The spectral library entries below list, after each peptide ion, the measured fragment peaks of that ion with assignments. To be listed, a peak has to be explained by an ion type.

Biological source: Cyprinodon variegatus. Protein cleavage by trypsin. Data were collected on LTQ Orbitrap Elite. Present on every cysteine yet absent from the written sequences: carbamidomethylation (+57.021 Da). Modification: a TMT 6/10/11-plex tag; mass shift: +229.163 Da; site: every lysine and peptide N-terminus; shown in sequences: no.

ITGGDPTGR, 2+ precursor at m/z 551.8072
[158.093,8] = y1-NH3
[175.119,19] = y1
[215.114,6] = y2-NH3
[230.170,60] = whole tag
[232.140,5] = y2
[315.259,16] = a1
[316.161,6] = y3-NH3
[331.124,5] = int. TGGD
[343.255,11] = b1
[412.232,6] = y4-H2O
[413.214,19] = y4-NH3
[430.241,100] = y4
[444.302,4] = b2
[558.342,6] = b4
[673.372,54] = b5
[760.358,9] = y8
[1102.606,12] = precursor
Probability correct: 0.99

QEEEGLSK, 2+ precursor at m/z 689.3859
[230.170,100] = whole tag
[330.233,15] = a1
[358.229,18] = b1
[376.276,22] = y1
[459.277,6] = a2
[463.309,17] = y2
[487.272,21] = b2
[576.393,5] = y3
[588.319,10] = a3
[616.314,18] = b3
[633.413,24] = y4
[717.359,6] = a4
[745.357,13] = b4
[762.457,13] = y5
[802.380,30] = b5
[887.464,18] = a6
[891.494,10] = y6
[915.459,15] = b6
[1377.761,100] = precursor
Probability correct: 0.99

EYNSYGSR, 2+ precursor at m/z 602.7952
[112.087,13] = immonium R-NH3
[136.076,96] = immonium Y
[158.092,39] = y1-NH3
[175.119,52] = y1
[230.171,100] = whole tag
[245.125,22] = y2-NH3
[302.146,23] = y3-NH3
[331.218,29] = a1
[359.213,54] = b1
[365.146,18] = int. YNS
[482.235,13] = y4
[522.276,41] = b2
[569.268,15] = y5
[636.319,68] = b3
[683.312,20] = y6
[695.356,36] = a4
[723.351,58] = b4
[846.375,49] = y7
[858.418,14] = a5
[886.415,13] = b5
[943.437,16] = b6
[1204.579,86] = precursor
Probability correct: 0.99

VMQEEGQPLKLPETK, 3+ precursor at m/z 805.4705
[230.170,100] = whole tag
[301.244,14] = a1
[329.238,27] = b1
[376.276,17] = y1
[460.279,17] = b2
[477.325,13] = y2
[568.402,7] = int. PLK
[588.338,10] = b3
[606.368,6] = y3
[681.485,5] = int. PLKL
[703.417,56] = y4
[717.380,15] = b4
[816.502,20] = y5
[846.422,7] = b5
[903.442,10] = b6
[1003.509,14] = a7
[1031.501,31] = b7
[1383.899,14] = y8
[1570.896,13] = a10
[1598.900,17] = b10
Probability correct: 0.99

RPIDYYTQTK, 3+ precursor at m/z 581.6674
[136.076,35] = immonium Y
[230.170,30] = whole tag
[326.172,4] = int. PID
[376.276,18] = y1
[386.271,5] = b1
[477.324,20] = y2
[568.414,14] = a3
[569.808,4] = b7²⁺
[579.382,3] = b3-NH3
[588.354,8] = y3-NH3
[605.383,11] = y3
[694.409,21] = b4-NH3
[706.429,12] = y4
[711.435,100] = b4
[846.503,8] = a5
[857.474,7] = b5-NH3
[874.500,13] = b5
[1009.564,26] = a6
[1037.559,9] = b6
[1120.598,6] = b7-H2O
Probability correct: 0.99